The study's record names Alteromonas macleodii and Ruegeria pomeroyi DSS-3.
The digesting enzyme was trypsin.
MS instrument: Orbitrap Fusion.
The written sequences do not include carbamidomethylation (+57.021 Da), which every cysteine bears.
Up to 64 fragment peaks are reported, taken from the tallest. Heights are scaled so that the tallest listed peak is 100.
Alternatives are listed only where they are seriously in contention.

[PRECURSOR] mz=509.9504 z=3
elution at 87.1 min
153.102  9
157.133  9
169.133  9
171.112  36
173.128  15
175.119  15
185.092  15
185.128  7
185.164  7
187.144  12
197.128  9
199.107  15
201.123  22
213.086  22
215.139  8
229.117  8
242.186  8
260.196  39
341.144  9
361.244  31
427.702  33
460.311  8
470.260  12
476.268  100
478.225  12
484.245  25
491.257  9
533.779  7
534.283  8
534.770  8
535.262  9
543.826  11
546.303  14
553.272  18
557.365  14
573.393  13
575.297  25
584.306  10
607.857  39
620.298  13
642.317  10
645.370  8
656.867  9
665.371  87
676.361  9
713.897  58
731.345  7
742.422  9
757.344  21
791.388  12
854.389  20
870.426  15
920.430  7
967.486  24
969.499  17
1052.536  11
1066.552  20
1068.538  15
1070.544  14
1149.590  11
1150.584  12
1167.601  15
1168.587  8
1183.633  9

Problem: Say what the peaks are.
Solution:
| m/z | ion |
|---|---|
| 476.268 | y12(3+) |
| 665.371 | y11(2+) |
| 713.897 | y12(2+) |
| 607.857 | y10(2+) |
| 260.196 | y2 |
| 171.112 | a2 |
| 361.244 | y3 |
| 575.297 | b10-H2O(2+) |
| 201.123 | internal VT |
| 213.086 | internal PD |
| 199.107 | b2 |
| 1167.601 | b10 |
| 173.128 | internal VT-CO |
| 185.092 | internal PD-CO |
| 1068.538 | b9 |
| 573.393 | y5 |
| 187.144 | internal TL-CO |
| 1150.584 | b10-NH3 |
| 478.225 | b8(2+) |
| 543.826 | y9(2+) |
| 1149.590 | b10-H2O |
| 584.306 | b10(2+) |
| 341.144 | internal PDQ |
| 197.128 | internal TL-H2O |
| 656.867 | y11-NH3(2+) |
| 242.186 | y2-H2O |
| 229.117 | internal DL |
| 215.139 | internal TL |
| 534.770 | b9(2+) |
| 460.311 | y4 |

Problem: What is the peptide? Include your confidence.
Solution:
1. TPDQLREDLVTLK [99%]